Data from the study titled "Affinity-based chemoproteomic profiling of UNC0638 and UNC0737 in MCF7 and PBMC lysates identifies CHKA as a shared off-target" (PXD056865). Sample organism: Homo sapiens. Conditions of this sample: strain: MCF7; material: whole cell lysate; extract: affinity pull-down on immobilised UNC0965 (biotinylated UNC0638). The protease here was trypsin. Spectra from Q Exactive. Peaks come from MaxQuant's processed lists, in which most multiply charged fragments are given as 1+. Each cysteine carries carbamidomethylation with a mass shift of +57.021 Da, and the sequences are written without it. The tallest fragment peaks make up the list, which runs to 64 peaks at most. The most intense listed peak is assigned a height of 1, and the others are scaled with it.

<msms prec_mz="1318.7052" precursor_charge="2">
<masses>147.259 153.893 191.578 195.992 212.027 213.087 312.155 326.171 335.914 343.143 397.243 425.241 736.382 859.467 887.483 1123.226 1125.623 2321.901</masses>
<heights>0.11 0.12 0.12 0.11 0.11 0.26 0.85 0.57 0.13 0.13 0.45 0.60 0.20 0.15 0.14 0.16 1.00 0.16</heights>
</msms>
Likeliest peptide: IPDVPVDPSPGSGPPVPAPDLLMQIK
Estimated confidence: low, 60%
Competing matches: none close
Fragment annotation:
213.087  PD internal
312.155  PDV internal
326.171  b3+
397.243  a4+
425.241  b4+
736.382  b7+
1125.623  y10+